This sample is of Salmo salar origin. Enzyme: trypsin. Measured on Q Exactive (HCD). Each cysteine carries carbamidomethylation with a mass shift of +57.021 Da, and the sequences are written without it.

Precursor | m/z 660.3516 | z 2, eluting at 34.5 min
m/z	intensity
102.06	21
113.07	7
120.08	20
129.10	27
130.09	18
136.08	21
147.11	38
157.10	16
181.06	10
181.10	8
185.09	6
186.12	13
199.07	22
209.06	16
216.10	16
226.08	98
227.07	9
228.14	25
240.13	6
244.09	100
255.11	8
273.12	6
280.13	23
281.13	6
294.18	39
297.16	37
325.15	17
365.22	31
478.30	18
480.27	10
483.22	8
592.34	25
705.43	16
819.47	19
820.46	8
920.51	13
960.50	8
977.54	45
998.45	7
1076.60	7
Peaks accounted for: 147.11 (y1 +K) | 294.18 (y2 +F) | 365.22 (y3 +A) | 478.30 (y4 +L) | 592.34 (y5 +N) | 705.43 (y6 +L) | 819.47 (y7 +N) | 920.51 (y8 +T) | 977.54 (y9 +G) | 1076.60 (y10 +V) | 244.09 (b2 +EN) | 129.10 (y1-H2O) | 130.09 (y1-NH3) | 960.50 (y9-NH3) | 480.27 (y9-H2O(2+)) | 226.08 (b2-H2O) | 227.07 (b2-NH3) | 325.15 (b3-H2O) | 483.22 (b5-H2O) | 102.06 (a1) | 216.10 (a2) | 157.10 (internal VG) | 228.14 (internal NL) | 255.11 (internal GTN-H2O) | 273.12 (internal GTN) | 120.08 (imm. F)
Possible identities:
- ENVGTNLNLAFK [high]
Modified residues: none | Elemental formula: C58H94N16O19 | Share of listed intensity explained: 78% | Bonds covered: 10 of 11 | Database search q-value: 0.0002 | From protein: C3/C5 convertase (LOC106602980, A0A1S3RH23)